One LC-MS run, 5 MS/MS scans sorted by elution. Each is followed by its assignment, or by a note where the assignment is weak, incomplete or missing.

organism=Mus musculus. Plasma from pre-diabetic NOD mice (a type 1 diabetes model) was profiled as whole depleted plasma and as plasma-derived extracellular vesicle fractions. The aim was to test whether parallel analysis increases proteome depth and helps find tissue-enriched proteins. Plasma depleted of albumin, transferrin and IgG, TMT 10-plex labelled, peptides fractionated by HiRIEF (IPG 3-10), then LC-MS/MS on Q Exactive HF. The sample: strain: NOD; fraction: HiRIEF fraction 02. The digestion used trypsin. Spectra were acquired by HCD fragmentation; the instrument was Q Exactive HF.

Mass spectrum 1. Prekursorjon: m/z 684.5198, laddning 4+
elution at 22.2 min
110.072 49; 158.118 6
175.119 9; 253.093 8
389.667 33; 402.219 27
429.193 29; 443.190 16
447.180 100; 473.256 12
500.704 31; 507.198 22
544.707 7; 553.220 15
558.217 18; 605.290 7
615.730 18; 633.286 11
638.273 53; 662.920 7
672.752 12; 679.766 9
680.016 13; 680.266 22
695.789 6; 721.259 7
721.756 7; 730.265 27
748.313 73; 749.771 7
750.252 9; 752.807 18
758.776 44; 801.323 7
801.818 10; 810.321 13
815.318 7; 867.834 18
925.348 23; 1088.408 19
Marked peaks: none made
Putative peptide: unidentified
Measured neutral mass: 2734.050 Da

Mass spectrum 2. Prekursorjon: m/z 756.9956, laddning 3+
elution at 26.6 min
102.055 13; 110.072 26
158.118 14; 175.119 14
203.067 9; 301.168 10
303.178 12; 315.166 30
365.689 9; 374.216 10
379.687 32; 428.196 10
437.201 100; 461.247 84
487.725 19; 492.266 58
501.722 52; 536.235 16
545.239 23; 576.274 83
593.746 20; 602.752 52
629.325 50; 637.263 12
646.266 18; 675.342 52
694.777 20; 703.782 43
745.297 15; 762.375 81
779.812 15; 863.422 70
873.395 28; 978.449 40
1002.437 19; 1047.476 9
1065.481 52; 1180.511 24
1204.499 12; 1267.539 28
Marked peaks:
102.055 immonium E
110.072 immonium H
175.119 y1
203.067 int SD
303.178 y3
315.166 b3²⁺
374.216 y4
379.687 b4²⁺
428.196 b5-H2O²⁺
437.201 b5²⁺
461.247 y5
492.266 b2
501.722 b6²⁺
536.235 b7-H2O²⁺
545.239 b7²⁺
576.274 y6
593.746 b8-H2O²⁺
602.752 b8²⁺
629.325 b3
637.263 b9-H2O²⁺
646.266 b9²⁺
675.342 y7
694.777 b10-H2O²⁺
703.782 b10²⁺
745.297 b11-H2O²⁺
762.375 y8
863.422 y9
873.395 b5
978.449 y10
1002.437 b6
1047.476 y11-H2O
1065.481 y11
1180.511 y12
1204.499 b8
1267.539 y13
Putative peptide: (tmt)-FDHEDESDSDTSVDSAAGR
Conf.: 99%
Modified residues: a TMT 6/10/11-plex tag on the N-terminus | Measured neutral mass: 2267.965 Da | Order not fixed by the main ion series: F1-D2, A17-G18

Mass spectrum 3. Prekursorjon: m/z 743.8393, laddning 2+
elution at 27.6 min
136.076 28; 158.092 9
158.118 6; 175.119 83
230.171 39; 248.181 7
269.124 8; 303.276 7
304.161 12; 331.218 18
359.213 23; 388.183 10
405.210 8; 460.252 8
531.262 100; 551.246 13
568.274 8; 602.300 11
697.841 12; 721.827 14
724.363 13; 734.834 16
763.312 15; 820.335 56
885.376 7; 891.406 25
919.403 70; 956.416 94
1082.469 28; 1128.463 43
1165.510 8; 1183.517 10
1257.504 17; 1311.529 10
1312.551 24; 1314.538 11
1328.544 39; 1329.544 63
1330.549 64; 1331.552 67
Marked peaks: none made
Putative peptide: no reliable match
Measured neutral mass: 1485.664 Da

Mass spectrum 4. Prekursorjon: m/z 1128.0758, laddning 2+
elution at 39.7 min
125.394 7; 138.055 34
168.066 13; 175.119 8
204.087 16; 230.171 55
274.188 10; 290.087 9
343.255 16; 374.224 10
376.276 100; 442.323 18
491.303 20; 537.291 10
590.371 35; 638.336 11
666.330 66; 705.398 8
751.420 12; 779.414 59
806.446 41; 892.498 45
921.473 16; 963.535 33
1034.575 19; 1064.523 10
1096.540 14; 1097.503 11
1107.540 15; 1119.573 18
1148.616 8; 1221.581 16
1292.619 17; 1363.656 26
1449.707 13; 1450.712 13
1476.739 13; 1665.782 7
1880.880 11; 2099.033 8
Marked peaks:
230.171 tag ion
374.224 b2
376.276 y1
491.303 y2
537.291 b3
590.371 y3
638.336 a4
666.330 b4
705.398 y4
751.420 a5
779.414 b5
806.446 y5
892.498 b6
921.473 y6
963.535 b7
1034.575 b8
1107.540 y8
1119.573 precursor-NH3²⁺
1148.616 b9
1221.581 y9
1292.619 y10
1363.656 y11
1449.707 b12
1450.712 b12+i
1476.739 y12
1665.782 b14
Putative peptide: (tmt)-GSYEIIAANGEDTDVDK(tmt)
Conf.: 99%
Modified residues: a TMT 6/10/11-plex tag on the N-terminus and a TMT 6/10/11-plex tag on K17 | Measured neutral mass: 2254.137 Da | Order not fixed by the main ion series: G1-S2, G10-E11

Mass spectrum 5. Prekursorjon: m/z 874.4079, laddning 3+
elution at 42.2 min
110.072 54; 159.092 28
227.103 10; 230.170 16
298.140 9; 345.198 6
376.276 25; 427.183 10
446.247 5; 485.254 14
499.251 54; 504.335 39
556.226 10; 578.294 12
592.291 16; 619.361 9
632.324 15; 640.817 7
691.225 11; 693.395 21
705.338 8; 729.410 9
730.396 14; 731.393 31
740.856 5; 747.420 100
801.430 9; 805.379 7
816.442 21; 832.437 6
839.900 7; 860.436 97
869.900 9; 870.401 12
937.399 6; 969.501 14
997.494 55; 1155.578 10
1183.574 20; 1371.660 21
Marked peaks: none made
Putative peptide: none found
Measured neutral mass: 2620.202 Da